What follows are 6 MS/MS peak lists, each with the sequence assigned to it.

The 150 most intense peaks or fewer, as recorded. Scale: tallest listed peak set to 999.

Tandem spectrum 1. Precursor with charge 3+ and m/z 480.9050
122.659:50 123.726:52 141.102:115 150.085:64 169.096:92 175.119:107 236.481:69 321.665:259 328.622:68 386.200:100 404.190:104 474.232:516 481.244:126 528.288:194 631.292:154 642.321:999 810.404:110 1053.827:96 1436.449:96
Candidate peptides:
  [Acetyl]-AAAHTHPAPAPSDR [very likely]
Labelled peaks: 141.102 is internal PA-CO, 169.096 is internal PA, 175.119 is y1+, 321.665 is y6++, 474.232 is y4+, 631.292 is b6+, 642.321 is y6+, 810.404 is y8+

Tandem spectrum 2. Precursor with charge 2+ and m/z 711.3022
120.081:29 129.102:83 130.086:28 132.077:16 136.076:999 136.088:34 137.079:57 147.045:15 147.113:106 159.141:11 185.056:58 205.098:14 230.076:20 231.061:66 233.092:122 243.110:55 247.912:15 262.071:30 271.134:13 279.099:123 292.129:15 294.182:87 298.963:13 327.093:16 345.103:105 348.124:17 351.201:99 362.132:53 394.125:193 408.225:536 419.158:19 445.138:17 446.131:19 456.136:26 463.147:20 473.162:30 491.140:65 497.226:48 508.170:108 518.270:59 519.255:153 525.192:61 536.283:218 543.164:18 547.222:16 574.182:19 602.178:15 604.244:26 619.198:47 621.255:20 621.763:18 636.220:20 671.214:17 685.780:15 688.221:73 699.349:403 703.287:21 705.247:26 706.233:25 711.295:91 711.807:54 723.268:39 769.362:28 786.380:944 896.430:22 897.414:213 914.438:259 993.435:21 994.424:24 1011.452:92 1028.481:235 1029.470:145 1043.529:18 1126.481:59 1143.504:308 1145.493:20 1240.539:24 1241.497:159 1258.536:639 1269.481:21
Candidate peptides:
  YDNKM[Oxidation]HYFC[Carbamidomethyl]K [very likely]
Labelled peaks: 120.081 is imm. F, 129.102 is y1-H2O+, 130.086 is y1-NH3+, 136.076 is imm. Y, 137.079 is imm. Y 13C, 147.113 is y1+, 279.099 is b2+, 621.255 is y9-NH3++, 1029.470 is y7+, 1126.481 is y8-NH3+, 1143.504 is y8+, 1240.539 is y9-H2O+, 1241.497 is y9-NH3+, 1258.536 is y9+

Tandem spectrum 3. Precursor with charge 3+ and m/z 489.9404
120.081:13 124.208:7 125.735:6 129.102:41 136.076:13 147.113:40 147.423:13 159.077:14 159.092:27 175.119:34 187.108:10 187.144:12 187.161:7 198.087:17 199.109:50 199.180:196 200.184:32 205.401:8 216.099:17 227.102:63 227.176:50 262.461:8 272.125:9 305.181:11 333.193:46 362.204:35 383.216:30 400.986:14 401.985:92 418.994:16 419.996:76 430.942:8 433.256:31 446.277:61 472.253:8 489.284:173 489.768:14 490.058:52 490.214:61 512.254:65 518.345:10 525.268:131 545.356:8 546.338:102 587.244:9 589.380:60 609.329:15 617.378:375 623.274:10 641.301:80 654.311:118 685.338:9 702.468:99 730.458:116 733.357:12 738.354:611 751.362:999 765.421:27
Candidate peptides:
  RIYIALPEEHAR [near certain]
Labelled peaks: 136.076 is imm. Y, 175.119 is y1+, 383.216 is y3+, 433.256 is b3+, 512.254 is y4+, 518.345 is a4+, 546.338 is b4+, 589.380 is a5+, 617.378 is b5+, 641.301 is y5+, 702.468 is a6+, 730.458 is b6+, 738.354 is y6+

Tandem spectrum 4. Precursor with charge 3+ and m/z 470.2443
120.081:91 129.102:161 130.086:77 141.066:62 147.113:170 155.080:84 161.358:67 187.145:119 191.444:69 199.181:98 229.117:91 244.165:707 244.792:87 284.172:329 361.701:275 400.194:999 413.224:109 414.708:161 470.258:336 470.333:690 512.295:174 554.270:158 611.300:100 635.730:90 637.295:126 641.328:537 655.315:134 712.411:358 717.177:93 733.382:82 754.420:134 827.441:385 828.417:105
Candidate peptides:
  RENPGTLDEIHK [near certain]
Labelled peaks: 129.102 is y1-H2O+, 130.086 is y1-NH3+, 147.113 is y1+, 155.080 is internal PG, 229.117 is internal LD, 284.172 is y2+, 400.194 is b3+, 554.270 is b5+, 641.328 is y5+, 655.315 is b6+

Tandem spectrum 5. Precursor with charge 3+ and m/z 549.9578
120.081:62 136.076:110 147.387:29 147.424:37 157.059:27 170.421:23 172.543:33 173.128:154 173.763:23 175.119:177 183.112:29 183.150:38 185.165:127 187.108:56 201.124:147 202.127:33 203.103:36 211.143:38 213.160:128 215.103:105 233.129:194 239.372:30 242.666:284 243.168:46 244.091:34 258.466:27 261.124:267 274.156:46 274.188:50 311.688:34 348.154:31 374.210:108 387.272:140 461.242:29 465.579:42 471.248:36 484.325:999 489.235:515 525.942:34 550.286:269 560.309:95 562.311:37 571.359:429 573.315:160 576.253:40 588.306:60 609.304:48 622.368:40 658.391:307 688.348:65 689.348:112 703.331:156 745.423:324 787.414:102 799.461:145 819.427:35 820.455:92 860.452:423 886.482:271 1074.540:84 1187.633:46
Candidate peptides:
  LSPYLDVDSSSPIVR [near certain]
Labelled peaks: 136.076 is imm. Y, 173.128 is a2+, 175.119 is y1+, 183.112 is b2-H2O+, 183.150 is internal PI-CO, 185.165 is internal IV-CO, 187.108 is internal DV-CO, 201.124 is b2+, 202.127 is b2+ 13C, 211.143 is internal PI, 213.160 is internal IV, 215.103 is internal DV, 233.129 is internal PY-CO, 242.666 is y4++, 243.168 is y4++ 13C, 261.124 is internal PY, 274.188 is y2+, 348.154 is internal SPY, 374.210 is internal PYL, 387.272 is y3+, 461.242 is b4+, 484.325 is y4+, 489.235 is internal PYLD, 571.359 is y5+, 588.306 is internal PYLDV, 658.391 is y6+, 689.348 is b6+, 703.331 is internal PYLDVD, 745.423 is y7+, 860.452 is y8+, 1074.540 is y10+, 1187.633 is y11+

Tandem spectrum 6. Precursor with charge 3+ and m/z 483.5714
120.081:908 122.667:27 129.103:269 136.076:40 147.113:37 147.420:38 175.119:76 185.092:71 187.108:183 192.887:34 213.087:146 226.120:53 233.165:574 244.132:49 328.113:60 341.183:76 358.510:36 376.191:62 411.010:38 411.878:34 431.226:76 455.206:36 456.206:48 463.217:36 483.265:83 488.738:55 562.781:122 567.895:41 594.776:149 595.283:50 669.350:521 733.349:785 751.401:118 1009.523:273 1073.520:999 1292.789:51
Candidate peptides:
  FLDPDKPM[Oxidation]WQR [near certain]
Labelled peaks: 120.081 is imm. F, 175.119 is y1+, 185.092 is internal DP-CO, 213.087 is internal DP, 233.165 is a2+, 244.132 is internal DK, 328.113 is internal DPD, 341.183 is internal PDK, 358.510 is y8+++, 376.191 is b3+, 431.226 is y6++, 488.738 is y7++, 562.781 is y9-CH4SO++, 594.776 is y9++, 595.283 is y9++ 13C, 669.350 is y5-CH4SO+, 733.349 is y5+, 1009.523 is y8-CH4SO+, 1073.520 is y8+

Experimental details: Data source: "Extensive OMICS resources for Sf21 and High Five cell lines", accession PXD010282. Species listed for the study: Spodoptera frugiperda and Trichoplusia ni. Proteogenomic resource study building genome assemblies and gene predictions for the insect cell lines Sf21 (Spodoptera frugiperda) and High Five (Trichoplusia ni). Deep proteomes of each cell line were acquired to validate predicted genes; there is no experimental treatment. The digest was prepared with trypsin. Processing: isotope clusters collapsed and converted to charge 1; other peaks left as measured.